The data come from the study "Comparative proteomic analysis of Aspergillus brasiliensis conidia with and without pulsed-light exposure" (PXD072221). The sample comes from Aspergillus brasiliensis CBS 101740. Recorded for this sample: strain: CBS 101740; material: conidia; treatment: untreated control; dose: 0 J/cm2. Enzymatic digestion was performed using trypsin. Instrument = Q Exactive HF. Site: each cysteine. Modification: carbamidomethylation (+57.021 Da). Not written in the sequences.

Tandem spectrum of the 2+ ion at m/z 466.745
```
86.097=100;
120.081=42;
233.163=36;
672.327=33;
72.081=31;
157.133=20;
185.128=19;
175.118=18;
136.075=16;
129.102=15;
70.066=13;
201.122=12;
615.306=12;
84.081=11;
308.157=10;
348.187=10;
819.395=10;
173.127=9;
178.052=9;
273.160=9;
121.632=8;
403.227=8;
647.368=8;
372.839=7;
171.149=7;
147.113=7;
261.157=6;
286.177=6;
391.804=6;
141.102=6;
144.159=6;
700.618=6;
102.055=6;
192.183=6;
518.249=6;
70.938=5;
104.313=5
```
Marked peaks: immonium L/I = 86.097, immonium F = 120.081, a2 = 233.163, y6 = 672.327, immonium V = 72.081, y1 = 175.118, immonium P = 70.066, y5 = 615.306, y5^2 = 308.157, y7 = 819.395, y3 = 403.227, b2 = 261.157, immonium E = 102.055, y4 = 518.249
Candidate: LFGPDEVR
Probability correct: 99%
Mods: none
Chemical formula: C42H65N11O13
Calculated monoisotopic mass: 931.4763 Da
Matched intensity: 61%
Backbone bonds with an ion: 6 of 7
Protein match: Glutathione reductase (ASPBRDRAFT_33102, A0A1L9U9Z1)
Location: 429-436
Species: Aspergillus brasiliensis
Precursor neutral mass: 931.475 Da